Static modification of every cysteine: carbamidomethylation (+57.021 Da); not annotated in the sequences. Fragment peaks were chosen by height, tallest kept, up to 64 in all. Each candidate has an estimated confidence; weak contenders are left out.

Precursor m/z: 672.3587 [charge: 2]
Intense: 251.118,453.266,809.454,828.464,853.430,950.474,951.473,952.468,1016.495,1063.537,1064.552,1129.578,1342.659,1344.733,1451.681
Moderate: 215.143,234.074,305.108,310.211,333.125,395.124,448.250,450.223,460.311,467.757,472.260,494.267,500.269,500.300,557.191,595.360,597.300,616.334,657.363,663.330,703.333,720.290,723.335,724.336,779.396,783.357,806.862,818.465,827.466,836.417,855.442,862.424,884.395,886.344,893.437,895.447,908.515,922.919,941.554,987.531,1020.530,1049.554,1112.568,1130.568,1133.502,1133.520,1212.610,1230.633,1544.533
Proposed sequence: ITLYDYDLLSK
Reliability: 99%
Precursor error: +0.6 ppm
Bond coverage: 5 of 10
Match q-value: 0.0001
Protein: Dysferlin (DYSF, O75923)
Position in protein: 1645-1655
Organism: Homo sapiens
Matched peaks:
853.430 y7
1016.495 y8
1129.578 y9
557.191 internal YDYD
1230.633 y10
310.211 b3-H2O
460.311 y4
1112.568 y9-NH3
215.143 b2
836.417 y7-NH3
1212.610 y10-H2O
884.395 b7

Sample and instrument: The sample was sourced from Homo sapiens. Digestion enzyme: trypsin. Instrument used: timsTOF Pro. Fragment m/z values are singly charged equivalents where a charge could be assigned, and as recorded otherwise.